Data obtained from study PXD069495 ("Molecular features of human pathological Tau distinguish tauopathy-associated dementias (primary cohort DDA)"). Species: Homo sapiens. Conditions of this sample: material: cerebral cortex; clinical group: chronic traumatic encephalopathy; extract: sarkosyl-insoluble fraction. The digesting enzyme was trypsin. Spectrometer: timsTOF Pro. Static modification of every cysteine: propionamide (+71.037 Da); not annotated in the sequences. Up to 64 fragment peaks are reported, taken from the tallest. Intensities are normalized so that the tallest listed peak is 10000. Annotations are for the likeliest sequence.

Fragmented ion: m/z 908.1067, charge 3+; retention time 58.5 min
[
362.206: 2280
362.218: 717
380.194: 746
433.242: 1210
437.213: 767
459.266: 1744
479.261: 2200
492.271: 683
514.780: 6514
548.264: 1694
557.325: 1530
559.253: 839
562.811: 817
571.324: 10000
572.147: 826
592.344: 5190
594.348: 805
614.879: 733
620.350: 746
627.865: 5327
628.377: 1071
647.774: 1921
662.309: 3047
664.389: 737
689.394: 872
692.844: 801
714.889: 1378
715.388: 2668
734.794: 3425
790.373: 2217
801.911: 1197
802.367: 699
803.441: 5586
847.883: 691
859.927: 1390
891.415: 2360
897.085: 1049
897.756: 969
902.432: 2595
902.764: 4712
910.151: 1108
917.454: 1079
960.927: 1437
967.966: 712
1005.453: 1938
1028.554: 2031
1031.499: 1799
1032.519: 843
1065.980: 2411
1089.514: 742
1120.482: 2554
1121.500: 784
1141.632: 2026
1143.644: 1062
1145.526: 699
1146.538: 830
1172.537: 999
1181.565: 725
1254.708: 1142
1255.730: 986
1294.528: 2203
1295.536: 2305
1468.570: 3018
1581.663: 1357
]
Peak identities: 362.206 -> y3+ | 433.242 -> y4+ | 548.264 -> y5+ | 662.309 -> y6+ | 790.373 -> y7+ | 891.415 -> y8+ | 1005.453 -> y9+ | 1120.482 -> y10+ | 1294.528 -> y11+ | 647.774 -> y11++ | 1468.570 -> y12+ | 734.794 -> y12++ | 1581.663 -> y13+ | 847.883 -> y14++ | 1065.980 -> y18++ | 380.194 -> b3+ | 479.261 -> b4+ | 592.344 -> b5+ | 689.394 -> b6+ | 803.441 -> b7+ | 1028.554 -> b9+ | 514.780 -> b9++ | 1141.632 -> b10+ | 571.324 -> b10++ | 1254.708 -> b11+ | 627.865 -> b11++ | 714.889 -> b12++ | 801.911 -> b13++ | 1145.526 -> b19++ | 437.213 -> y8-H2O++ | 562.811 -> b10-NH3++ | 1172.537 -> b20-NH3++ | 902.432 -> precursor-NH3+++ | 902.764 -> precursor-NH3+++ 13C | 1295.536 -> y11+ 13C
Peptide matches:
1. LEHVLPNPQLLCCDNTQNDANTK, 99%
Elemental formula: C113H184N34O40S2
Theoretical neutral mass: 2721.2850 Da
Precursor mass error: +4.9 ppm
Explained intensity: 75%
Cleavages seen: 17 of 22
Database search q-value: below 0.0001
Protein: SH3-containing GRB2-like protein 3-interacting protein 1 (SGIP1, Q9BQI5)
Taxon: Homo sapiens
Observed mass: 2721.298 Da
Order not shown by the fragments: L1-H3, P8-Q9, N21-K23